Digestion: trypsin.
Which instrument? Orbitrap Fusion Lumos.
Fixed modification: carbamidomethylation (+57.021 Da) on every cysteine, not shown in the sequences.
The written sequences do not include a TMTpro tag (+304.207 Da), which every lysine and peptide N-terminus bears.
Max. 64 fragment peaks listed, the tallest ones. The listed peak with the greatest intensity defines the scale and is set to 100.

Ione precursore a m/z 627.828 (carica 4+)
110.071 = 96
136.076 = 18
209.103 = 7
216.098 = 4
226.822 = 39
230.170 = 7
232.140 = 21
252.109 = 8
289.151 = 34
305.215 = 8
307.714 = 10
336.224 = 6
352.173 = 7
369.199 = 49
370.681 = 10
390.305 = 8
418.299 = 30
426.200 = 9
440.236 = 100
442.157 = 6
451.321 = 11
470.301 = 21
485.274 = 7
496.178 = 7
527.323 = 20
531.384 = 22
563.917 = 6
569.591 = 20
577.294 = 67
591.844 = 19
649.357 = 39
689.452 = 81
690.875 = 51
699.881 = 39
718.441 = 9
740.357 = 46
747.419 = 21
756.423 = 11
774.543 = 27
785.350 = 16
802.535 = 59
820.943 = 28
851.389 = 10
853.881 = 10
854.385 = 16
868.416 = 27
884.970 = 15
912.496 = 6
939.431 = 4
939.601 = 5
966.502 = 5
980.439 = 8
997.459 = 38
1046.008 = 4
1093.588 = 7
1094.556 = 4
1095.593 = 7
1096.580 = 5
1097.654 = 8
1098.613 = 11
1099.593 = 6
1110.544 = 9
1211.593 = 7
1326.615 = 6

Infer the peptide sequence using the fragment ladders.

Since the precursor at m/z 627.828 has charge 4+, its neutral mass is 2507.283 Da.

y series, C-terminal end first, starting from the mass of water plus a proton (19.018):
y2 232.140: +213.122 = possibly G + R, or N + V (order not shown)
y3 369.199: +137.059 = H
y4 440.236: +71.037 = A
y5 577.294: +137.058 = H
y6 740.357: +163.063 = Y
y7 868.416: +128.059 = Q
y8 997.459: +129.043 = E
y9 1110.544: +113.085 = L/I
y10 1211.593: +101.049 = T
y11 1326.615: +115.022 = D
Mass difference, last y ion to MH+: 1181.68 = a gap of unknown composition

b ladder, starting at 1.007 for a proton, read from the N-terminus:
b1 418.299: +417.292 = L/I with the terminal +304.21
b2 531.384: +113.085 = L/I
b4 689.452: +158.068 = possibly A + S, or G + T (order not shown)
b5 802.535: +113.083 = L/I
b6 939.601: +137.066 = H

From b 939.601, y 1326.615 and the neutral mass: 243.08 = possibly D + Q, or E + N, or G + W (order not shown)

The steps fix LL[158.068 Da]LH[243.08 Da]DTLEQYHAH[213.122 Da], where a mass stands for residues that they leave open. Read L as L or I.

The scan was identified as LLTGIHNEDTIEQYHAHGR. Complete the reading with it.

158.068 = TG (calculated 158.069)
243.08 = NE (calculated 243.086)
213.122 = GR (calculated 213.123)
Peptide mass: 2507.284 Da (calculated).

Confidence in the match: 0.99
Annotated peaks: 110.071 -> immonium H, 136.076 -> immonium Y, 209.103 -> internal HA, 232.140 -> y2, 252.109 -> internal HN, 289.151 -> y5 2+, 305.215 -> whole tag, 352.173 -> y3-NH3, 369.199 -> y3, 370.681 -> y6 2+, 390.305 -> a1, 418.299 -> b1, 426.200 -> y7-NH3 2+, 440.236 -> y4, 470.301 -> b6 2+, 496.178 -> internal HNED, 527.323 -> b7 2+, 531.384 -> b2, 569.591 -> y14 3+, 577.294 -> y5, 591.844 -> b8 2+, 649.357 -> b9 2+, 689.452 -> b4, 690.875 -> b10-H2O 2+, 699.881 -> b10 2+, 740.357 -> y6, 747.419 -> b11-H2O 2+, 756.423 -> b11 2+, 774.543 -> a5, 785.350 -> y13 2+, 802.535 -> b5, 820.943 -> b12 2+, 851.389 -> y7-NH3, 853.881 -> y14 2+, 854.385 -> y14 2+ isotope, 868.416 -> y7, 884.970 -> b13 2+, 939.601 -> b6, 966.502 -> b14 2+, 980.439 -> y8-NH3, 997.459 -> y8, 1046.008 -> y18 2+, 1110.544 -> y9, 1211.593 -> y10, 1326.615 -> y11